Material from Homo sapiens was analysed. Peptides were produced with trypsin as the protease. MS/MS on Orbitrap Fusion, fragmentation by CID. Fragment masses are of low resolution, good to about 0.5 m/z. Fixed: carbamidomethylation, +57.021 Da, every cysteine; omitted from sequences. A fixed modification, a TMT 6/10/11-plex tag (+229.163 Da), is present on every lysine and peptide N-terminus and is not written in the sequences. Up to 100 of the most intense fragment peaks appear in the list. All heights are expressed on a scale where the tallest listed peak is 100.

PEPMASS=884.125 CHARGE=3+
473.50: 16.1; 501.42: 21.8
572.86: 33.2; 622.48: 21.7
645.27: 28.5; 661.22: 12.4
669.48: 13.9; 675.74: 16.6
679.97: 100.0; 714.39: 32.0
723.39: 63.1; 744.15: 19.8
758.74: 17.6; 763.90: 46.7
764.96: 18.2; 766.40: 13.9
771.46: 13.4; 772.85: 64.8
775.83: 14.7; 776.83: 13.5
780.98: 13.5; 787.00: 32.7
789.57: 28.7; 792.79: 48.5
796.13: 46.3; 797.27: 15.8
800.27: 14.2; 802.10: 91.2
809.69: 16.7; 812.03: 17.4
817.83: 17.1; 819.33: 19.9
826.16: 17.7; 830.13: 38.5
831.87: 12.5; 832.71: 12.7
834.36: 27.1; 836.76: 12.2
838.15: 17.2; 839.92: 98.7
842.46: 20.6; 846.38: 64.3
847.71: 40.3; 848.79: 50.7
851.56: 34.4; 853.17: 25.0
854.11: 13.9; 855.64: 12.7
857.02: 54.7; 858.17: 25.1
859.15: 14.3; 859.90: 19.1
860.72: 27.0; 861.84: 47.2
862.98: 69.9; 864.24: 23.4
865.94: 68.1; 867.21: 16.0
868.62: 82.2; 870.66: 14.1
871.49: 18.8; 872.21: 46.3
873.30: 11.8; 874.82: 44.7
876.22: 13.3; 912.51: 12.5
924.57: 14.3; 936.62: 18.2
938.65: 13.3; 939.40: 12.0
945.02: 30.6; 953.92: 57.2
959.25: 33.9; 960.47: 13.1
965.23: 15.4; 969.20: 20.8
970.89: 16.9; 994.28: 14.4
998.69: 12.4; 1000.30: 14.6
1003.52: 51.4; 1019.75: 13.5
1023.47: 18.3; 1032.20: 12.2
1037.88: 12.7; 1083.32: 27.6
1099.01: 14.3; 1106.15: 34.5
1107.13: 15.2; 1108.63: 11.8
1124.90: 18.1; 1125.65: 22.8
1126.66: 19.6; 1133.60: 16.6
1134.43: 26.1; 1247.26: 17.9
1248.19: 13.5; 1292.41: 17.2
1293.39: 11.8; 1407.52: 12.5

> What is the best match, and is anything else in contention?
KVNAEGSVDSVFSQVCTHLD
Match confidence: 99%

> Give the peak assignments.
679.97 is b9++ | 839.92 is b19+++ | 802.10 is b18+++ | 772.85 is b11++ | 846.38 is b12++ | 723.39 is b10++ | 953.92 is b14++ | 1003.52 is b15++ | 872.21 is y7 | 1106.15 is y9 | 959.25 is y8 | 572.86 is b7++ | 645.27 is y5 | 622.48 is b8++ | 744.15 is y6 | 871.49 is b4 | 1292.41 is y11 | 1107.13 is y9 M+1 | 800.27 is b3 | 1407.52 is y12 | 1293.39 is y11 M+1 | 873.30 is y7 M+1

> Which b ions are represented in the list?
b3, b4, b7, b8, b9, b10, b11, b12, b14, b15, b18 and b19.

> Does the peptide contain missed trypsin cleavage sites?
After K1; 1 in total.

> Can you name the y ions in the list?
y5, y6, y7, y8, y9, y11 and y12.

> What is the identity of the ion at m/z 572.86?
You are looking at b7++ at m/z 572.86, which corresponds to the first 7 residues (KVNAEGS), charge 2+.